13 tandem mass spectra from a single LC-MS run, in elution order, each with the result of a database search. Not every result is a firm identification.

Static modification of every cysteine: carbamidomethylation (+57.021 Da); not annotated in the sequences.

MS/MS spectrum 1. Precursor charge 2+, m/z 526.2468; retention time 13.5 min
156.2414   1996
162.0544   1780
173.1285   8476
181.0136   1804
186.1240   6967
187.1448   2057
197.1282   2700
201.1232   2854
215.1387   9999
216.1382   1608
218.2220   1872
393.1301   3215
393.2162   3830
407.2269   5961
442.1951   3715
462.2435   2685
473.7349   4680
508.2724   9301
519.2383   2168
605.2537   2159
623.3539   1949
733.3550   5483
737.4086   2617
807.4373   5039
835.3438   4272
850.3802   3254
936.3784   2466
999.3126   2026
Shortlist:
- ITGETDEER isolated at M+2 - 0.40
- something unlisted - 0.60
Fragment ions: y7 835.34 | y8 936.38 | b2 215.14 | b2-H2O 197.13 | a2 187.14

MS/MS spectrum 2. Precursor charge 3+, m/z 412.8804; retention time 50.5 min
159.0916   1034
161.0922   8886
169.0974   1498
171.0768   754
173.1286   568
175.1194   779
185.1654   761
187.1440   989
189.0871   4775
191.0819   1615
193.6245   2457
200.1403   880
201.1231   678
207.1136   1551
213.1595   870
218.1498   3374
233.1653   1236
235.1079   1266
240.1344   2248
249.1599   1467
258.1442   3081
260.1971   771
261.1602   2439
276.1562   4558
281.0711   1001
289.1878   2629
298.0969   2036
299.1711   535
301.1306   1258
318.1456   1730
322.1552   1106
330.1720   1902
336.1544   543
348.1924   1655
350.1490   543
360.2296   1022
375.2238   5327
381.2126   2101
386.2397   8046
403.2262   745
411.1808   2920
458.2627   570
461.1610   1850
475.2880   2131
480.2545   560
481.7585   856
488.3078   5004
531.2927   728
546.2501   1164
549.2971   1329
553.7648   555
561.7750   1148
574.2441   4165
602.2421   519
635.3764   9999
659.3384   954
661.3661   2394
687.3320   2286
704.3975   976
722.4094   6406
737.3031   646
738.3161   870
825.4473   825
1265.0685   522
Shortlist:
- ICHYLYPAAK isolated at M+1 - 0.99
Formula: C58H86N14O14S
Fragment ions: y2 218.15 | y3 289.19 | y4 386.24 | y4(2+) 193.62 | y5 549.30 | y7 825.45 | y8(2+) 481.76 | y9(2+) 561.78 | b3 411.18 | b4 574.24 | b5 687.33 | y2-H2O 200.14 | y2-NH3 201.12 | a4 546.25 | internal-PAA 240.13 | internal-CHY 461.16

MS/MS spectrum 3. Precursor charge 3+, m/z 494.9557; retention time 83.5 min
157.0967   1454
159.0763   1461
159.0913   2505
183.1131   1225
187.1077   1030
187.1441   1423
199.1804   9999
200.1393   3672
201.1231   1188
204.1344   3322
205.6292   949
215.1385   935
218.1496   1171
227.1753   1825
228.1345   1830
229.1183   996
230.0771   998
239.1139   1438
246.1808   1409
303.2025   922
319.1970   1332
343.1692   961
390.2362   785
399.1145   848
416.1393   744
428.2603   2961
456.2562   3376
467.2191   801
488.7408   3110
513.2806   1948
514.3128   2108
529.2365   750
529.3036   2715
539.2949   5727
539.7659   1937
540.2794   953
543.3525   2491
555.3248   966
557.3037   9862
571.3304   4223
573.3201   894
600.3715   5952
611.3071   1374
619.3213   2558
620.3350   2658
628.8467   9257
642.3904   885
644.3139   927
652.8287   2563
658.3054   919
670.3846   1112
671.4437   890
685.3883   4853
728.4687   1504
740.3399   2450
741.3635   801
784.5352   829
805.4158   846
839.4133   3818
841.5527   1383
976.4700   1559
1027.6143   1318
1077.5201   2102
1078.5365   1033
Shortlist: unidentified

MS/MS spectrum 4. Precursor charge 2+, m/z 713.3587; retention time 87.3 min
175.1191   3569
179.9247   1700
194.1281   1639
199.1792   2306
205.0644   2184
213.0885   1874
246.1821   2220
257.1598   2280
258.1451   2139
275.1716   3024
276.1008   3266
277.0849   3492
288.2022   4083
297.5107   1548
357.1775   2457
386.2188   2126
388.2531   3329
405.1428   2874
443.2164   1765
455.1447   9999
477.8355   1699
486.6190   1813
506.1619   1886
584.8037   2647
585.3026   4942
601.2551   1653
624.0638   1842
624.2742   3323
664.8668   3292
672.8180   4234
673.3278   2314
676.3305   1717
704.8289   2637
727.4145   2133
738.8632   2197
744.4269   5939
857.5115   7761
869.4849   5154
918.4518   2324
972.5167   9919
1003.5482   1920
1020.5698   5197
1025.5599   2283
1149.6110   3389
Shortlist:
- AGM(ox)EYIQEVIQK isolated at M+1 - 0.99
Formula: C62H101N15O21S
Fragment ions: y2 275.17 | y3 388.25 | y6 744.43 | y7 857.51 | y8 1020.57 | y9 1149.61 | b3 276.10 | b4 405.14 | y2-H2O 257.16 | y2-NH3 258.15 | y8-NH3 1003.55 | internal-QEV 357.18

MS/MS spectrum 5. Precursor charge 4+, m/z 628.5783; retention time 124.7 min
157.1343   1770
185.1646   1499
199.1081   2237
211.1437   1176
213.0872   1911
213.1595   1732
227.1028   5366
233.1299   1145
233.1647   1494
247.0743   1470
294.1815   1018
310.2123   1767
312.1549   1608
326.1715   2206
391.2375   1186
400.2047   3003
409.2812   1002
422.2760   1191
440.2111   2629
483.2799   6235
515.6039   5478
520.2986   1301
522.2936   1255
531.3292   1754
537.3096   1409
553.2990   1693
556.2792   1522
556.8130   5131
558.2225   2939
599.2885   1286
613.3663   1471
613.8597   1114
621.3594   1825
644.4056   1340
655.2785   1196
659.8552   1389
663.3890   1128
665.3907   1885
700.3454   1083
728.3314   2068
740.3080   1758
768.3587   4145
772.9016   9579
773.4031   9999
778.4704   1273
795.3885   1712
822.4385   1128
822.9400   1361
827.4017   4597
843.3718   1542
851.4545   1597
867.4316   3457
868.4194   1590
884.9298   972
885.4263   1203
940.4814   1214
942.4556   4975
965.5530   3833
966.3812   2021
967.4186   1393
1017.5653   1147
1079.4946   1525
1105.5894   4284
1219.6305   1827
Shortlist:
- MDPDVPLVVPEVNPEDVKDFKK isolated at M+1 - 0.98
Formula: C113H180N26O36S
Fragment ions: y3 422.28 | y4 537.31 | y5 665.39 | y9 1105.59 | y9(2+) 553.30 | y10 1219.63 | y11(2+) 659.86 | y13(2+) 772.90 | y13(3+) 515.60 | y14(2+) 822.44 | b2 247.07 | b5 558.22 | b6 655.28 | b7 768.36 | b8 867.43 | y18-H2O(2+) 1017.57 | internal-VPL 310.21 | internal-PDV 312.15 | internal-VPE 326.17 | internal-VPLV 409.28 | internal-PEVN 440.21 | internal-PDVPL 522.29 | internal-PDVPLV 621.36 | y13(2+)+i 773.40 | y14(2+)+i 822.94

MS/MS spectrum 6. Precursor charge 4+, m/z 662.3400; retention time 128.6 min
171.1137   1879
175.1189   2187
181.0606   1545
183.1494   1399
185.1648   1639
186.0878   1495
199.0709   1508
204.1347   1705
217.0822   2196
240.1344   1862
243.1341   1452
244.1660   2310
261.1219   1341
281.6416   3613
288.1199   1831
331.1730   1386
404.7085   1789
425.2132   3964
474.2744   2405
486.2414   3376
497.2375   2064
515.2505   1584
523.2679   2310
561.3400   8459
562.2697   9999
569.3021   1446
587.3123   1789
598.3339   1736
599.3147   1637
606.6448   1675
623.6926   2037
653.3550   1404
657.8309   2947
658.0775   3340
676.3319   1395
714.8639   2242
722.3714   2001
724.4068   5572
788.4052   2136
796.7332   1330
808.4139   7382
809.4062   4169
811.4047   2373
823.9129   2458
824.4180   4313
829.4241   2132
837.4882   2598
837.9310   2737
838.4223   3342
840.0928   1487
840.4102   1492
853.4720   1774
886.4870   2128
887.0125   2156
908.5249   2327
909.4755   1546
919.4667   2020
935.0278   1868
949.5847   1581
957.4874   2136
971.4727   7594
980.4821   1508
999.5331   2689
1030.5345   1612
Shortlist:
- KESEILEGLKEGDFVYFVHSYR isolated at M+1 - 0.99
Formula: C122H181N29O37
Fragment ions: y1 175.12 | y3 425.21 | y4 562.27 | y4(2+) 281.64 | y5(2+) 331.17 | y6 808.41 | y6(2+) 404.71 | y7 971.47 | y7(2+) 486.24 | y13(2+) 823.91 | y20(3+) 796.73 | b5 587.31 | b7 829.42 | b9 999.53 | b13(2+) 714.86 | b14(2+) 788.41 | b15(2+) 837.93 | b16(2+) 919.47 | b21(3+) 824.42 | b2-H2O 240.13 | b5-H2O 569.30 | b7-H2O 811.40 | p-NH3(4+) 657.83 | internal-GL 171.11 | internal-ES-H2O 199.07 | internal-ES 217.08 | internal-EI 243.13 | p-NH3(4+)+i 658.08

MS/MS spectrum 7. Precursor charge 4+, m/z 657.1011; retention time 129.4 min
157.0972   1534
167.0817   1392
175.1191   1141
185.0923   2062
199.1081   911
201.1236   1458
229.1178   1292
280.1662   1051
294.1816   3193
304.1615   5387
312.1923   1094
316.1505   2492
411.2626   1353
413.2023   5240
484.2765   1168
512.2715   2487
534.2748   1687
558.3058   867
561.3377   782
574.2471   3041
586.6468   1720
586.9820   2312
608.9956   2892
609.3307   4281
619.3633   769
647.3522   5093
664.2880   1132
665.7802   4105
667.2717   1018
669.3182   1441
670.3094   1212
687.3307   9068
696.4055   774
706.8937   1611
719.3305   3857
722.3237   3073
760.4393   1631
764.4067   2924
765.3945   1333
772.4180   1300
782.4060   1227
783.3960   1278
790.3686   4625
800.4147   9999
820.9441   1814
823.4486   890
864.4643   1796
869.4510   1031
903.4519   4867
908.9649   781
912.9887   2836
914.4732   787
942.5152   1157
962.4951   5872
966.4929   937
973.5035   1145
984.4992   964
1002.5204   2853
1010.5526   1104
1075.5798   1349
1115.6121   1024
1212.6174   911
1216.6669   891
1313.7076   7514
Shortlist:
- KDNTDLLPSIDVPTLVIAGKDDER isolated at M+1 - 0.99
Formula: C113H190N30O41
Fragment ions: y1 175.12 | y2 304.16 | y6 719.33 | y7 790.37 | y8 903.45 | y9 1002.52 | y10 1115.61 | y10(2+) 558.31 | y12 1313.71 | y13(2+) 706.89 | y14(2+) 764.41 | y15(2+) 820.94 | y16(2+) 864.46 | y17(2+) 912.99 | y17(3+) 609.00 | b5 574.25 | b6 687.33 | b7 800.41 | b9 984.50 | b11 1212.62 | b6-H2O 669.32 | b6-NH3 670.31 | b7-H2O 782.41 | b7-NH3 783.40 | b9-H2O 966.49 | a7 772.42 | internal-PS-CO 157.10 | internal-PS-H2O 167.08 | internal-PS 185.09 | internal-PT 199.11 | internal-SI 201.12 | internal-DL 229.12 | internal-PTL-H2O 294.18 | internal-PTL 312.19 | internal-SID 316.15 | internal-LLPS 411.26 | internal-PSID 413.20 | internal-PSIDV 512.27 | y17(3+)+i 609.33

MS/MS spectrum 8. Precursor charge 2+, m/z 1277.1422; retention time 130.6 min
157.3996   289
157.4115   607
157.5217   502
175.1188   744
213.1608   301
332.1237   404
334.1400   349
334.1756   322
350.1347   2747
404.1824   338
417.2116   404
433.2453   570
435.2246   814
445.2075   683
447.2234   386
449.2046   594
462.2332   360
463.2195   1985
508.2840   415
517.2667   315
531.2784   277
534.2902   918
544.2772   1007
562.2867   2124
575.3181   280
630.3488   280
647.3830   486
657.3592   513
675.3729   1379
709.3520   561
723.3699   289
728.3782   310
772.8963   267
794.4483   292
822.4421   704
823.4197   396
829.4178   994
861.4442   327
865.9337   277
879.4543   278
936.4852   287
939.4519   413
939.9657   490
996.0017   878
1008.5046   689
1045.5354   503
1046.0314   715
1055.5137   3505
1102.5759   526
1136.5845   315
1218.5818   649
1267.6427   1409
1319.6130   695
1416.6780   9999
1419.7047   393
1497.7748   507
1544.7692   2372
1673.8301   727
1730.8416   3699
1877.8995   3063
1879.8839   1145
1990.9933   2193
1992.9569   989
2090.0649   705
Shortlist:
- EGYIVLFGEKPTYPETGYGYIR isolated at M+1 - 0.99
Formula: C121H174N26O35
Fragment ions: y1 175.12 | y4 508.28 | y6 728.38 | y7 829.42 | y9 1055.51 | y10 1218.58 | y11 1319.61 | y12 1416.68 | y13 1544.77 | y13(2+) 772.90 | y14 1673.83 | y15 1730.84 | y15(2+) 865.93 | y16 1877.90 | y16(2+) 939.45 | y17 1990.99 | y17(2+) 996.00 | y18 2090.06 | y18(2+) 1045.54 | b3 350.13 | b4 463.22 | b5 562.29 | b6 675.37 | b7 822.44 | b8 879.45 | b9 1008.50 | b10 1136.58 | b13 1497.77 | b3-H2O 332.12 | b4-H2O 445.21 | b5-H2O 544.28 | b6-H2O 657.36 | b8-H2O 861.44 | a4 435.22 | a5 534.29 | a7 794.45 | p-H2O(2+) 1267.64 | internal-IV 213.16 | internal-FGE 334.14 | internal-GYI 334.18 | internal-GYIV 433.25 | internal-LFGE 447.22 | internal-FGEK 462.23 | y18(2+)+i 1046.03

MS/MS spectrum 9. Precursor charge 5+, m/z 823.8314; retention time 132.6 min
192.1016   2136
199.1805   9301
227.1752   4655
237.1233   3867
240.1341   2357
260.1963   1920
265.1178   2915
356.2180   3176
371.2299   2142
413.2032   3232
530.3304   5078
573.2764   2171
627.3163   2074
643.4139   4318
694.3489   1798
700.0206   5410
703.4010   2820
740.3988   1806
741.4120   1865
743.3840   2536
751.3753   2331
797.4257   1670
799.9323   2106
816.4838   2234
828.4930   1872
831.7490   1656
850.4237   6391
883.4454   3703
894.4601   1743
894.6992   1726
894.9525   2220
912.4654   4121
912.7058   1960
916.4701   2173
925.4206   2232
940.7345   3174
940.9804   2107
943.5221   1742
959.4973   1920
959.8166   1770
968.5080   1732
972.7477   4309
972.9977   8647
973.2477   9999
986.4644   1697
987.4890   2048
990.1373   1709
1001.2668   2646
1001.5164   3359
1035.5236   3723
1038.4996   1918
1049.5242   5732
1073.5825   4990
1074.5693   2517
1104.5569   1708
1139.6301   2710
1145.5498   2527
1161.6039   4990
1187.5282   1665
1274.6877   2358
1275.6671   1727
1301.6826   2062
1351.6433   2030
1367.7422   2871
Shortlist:
- IIELALQDKDVEVVGGVEHPDCVPSIDLGEALGKEELK isolated at M+1 - 0.90
Formula: C180H297N45O62S
Fragment ions: y2 260.20 | y6 703.40 | y7 816.48 | y10 1073.58 | y12 1301.68 | y15(2+) 799.93 | y19(2+) 1035.52 | y24(3+) 850.42 | y25(3+) 883.45 | y26(3+) 916.47 | b2 227.18 | b3 356.22 | b10 1139.63 | b12 1367.74 | y3-H2O 371.23 | a2 199.18 | internal-PSID 413.20

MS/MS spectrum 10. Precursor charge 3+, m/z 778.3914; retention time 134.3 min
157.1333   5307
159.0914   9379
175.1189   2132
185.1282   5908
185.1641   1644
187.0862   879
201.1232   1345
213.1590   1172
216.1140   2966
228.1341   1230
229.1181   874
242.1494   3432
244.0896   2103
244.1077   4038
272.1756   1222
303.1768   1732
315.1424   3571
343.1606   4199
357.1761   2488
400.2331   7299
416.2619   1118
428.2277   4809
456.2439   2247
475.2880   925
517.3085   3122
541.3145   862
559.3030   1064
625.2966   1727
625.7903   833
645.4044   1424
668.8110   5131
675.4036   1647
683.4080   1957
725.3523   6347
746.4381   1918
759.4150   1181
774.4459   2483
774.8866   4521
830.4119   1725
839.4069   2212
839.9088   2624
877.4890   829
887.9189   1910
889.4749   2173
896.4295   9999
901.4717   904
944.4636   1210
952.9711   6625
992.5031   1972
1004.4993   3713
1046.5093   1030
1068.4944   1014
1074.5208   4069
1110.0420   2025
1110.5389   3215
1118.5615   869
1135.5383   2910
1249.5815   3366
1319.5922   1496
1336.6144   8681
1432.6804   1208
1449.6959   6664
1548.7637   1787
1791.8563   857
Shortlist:
- IAGWINEVLSNMDDEKTIQR isolated at M+1 - 0.99
Formula: C100H162N28O34S
Fragment ions: y1 175.12 | y2 303.18 | y3 416.26 | y4 517.31 | y5 645.40 | y6 774.45 | y7 889.47 | y8 1004.50 | y9 1135.54 | y10 1249.58 | y10(2+) 625.30 | y11 1336.61 | y11(2+) 668.81 | y12 1449.70 | y12(2+) 725.35 | y13 1548.76 | y13(2+) 774.89 | y14(2+) 839.41 | y15 1791.86 | y15(2+) 896.43 | y16(2+) 952.97 | y18(2+) 1074.52 | y19(2+) 1110.04 | b2 185.13 | b3 242.15 | b4 428.23 | b5 541.31 | y11-NH3 1319.59 | y12-NH3 1432.68 | y15-NH3(2+) 887.92 | y16-NH3(2+) 944.46 | a2 157.13 | a4 400.23 | internal-VL-CO 185.16 | internal-LS 201.12 | internal-VL 213.16 | internal-GW-CO 216.11 | internal-IN 228.13 | internal-EV 229.12 | internal-GW 244.11 | internal-AGW 315.14 | internal-NEV 343.16 | internal-INE 357.18 | internal-INEV 456.24 | W immonium 159.09 | y14(2+)+i 839.91 | y19(2+)+i 1110.54

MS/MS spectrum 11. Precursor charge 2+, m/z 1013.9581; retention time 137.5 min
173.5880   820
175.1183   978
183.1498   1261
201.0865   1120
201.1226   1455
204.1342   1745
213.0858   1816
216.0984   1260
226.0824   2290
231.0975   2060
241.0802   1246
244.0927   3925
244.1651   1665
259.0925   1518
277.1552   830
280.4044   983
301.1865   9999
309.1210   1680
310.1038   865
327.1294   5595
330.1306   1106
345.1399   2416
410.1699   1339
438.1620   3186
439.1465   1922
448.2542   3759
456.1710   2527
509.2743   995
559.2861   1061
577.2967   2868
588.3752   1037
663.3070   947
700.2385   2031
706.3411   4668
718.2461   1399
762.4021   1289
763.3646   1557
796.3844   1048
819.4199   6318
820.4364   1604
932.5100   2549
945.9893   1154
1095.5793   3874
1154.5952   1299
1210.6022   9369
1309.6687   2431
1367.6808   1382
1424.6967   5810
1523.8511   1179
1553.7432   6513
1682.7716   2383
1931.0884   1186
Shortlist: unassigned

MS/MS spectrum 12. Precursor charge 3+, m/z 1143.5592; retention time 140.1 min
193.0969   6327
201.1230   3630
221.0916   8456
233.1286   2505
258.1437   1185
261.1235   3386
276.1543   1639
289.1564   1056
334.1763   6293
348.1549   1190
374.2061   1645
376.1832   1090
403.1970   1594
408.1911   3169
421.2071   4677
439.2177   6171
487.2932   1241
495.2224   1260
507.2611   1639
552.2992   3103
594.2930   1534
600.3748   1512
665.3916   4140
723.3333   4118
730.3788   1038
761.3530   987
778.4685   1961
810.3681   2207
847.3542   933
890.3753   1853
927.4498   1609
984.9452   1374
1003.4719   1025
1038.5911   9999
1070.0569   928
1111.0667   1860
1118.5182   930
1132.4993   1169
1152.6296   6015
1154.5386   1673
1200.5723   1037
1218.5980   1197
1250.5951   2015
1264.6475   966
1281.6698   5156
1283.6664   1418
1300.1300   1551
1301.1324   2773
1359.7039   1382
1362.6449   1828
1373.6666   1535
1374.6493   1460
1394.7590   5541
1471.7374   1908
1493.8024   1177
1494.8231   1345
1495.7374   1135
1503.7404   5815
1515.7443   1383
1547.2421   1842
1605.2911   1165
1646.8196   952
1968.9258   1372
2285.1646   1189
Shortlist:
- GYLSPYFVTDPEKM(ox)ECVLENPYILIYEK isolated at M+2 - 0.99
Formula: C159H236N32O48S2
Fragment ions: y2 276.15 | y3 439.22 | y4 552.30 | y5 665.39 | y6 778.47 | y8 1038.59 | y9 1152.63 | y10 1281.67 | y11 1394.76 | y12 1493.80 | y20(2+) 1250.60 | y21(2+) 1300.13 | y22(2+) 1373.67 | y24(2+) 1503.74 | y25(2+) 1547.24 | b2 221.09 | b3 334.18 | b4 421.21 | b8 927.45 | y2-H2O 258.14 | y10-NH3 1264.65 | y20-CH4SO(2+) 1218.60 | b4-H2O 403.20 | b7-H2O 810.37 | a2 193.10 | internal-LS 201.12 | internal-PY-CO 233.13 | internal-PY 261.12 | internal-SPY 348.15 | internal-PYI 374.21 | internal-PYF 408.19 | internal-PYIL 487.29 | internal-SPYF 495.22 | internal-PYFV 507.26 | internal-PYILI 600.37 | internal-PYFVTD 723.33

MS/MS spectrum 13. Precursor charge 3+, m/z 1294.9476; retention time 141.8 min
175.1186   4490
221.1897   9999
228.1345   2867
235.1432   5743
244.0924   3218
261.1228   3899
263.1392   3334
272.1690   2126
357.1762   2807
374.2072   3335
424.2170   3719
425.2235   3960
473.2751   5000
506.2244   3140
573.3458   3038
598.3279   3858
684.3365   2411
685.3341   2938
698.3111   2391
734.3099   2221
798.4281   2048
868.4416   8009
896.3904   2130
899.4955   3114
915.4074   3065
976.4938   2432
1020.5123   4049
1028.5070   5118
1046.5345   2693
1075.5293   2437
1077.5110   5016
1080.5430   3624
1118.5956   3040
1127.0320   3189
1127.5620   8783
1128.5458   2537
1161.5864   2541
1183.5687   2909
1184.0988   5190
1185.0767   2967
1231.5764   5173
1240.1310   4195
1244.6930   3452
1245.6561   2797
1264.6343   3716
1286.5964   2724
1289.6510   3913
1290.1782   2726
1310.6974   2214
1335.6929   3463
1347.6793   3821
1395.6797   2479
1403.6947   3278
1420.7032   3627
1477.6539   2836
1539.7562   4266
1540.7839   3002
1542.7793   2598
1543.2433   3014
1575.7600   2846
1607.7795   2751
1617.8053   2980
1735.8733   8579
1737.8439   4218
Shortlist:
- YVQDYENEFDVIIVDSTDPVGFAHVLTTEDFFR isolated at M+2 - 0.98
Formula: C178H254N40O58
Fragment ions: y1 175.12 | y7 915.41 | y8 1028.51 | y9 1127.56 | y10 1264.63 | y11 1335.69 | y13 1539.76 | y15 1735.87 | y15(2+) 868.44 | y17(2+) 976.49 | y19(2+) 1077.51 | y20(2+) 1127.03 | y21(2+) 1183.57 | y22(2+) 1240.13 | y23(2+) 1289.65 | y25(2+) 1420.70 | b2 263.14 | b4 506.22 | b28-H2O(2+) 1575.76 | a2 235.14

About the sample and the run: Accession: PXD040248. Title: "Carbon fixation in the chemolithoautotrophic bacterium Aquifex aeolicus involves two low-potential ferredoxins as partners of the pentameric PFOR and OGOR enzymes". Sample: Aquifex aeolicus. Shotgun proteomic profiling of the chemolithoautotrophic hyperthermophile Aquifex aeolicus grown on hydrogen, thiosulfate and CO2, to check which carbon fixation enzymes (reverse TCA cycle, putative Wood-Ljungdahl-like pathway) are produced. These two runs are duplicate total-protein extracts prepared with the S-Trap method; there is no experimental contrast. Experimental condition: strain: VF5; material: cells; medium: SME mineral medium with H2/CO2 and thiosulfate; time: late exponential phase; extract: soluble fraction. The digest was prepared with trypsin. Spectra were recorded on Q Exactive using HCD fragmentation.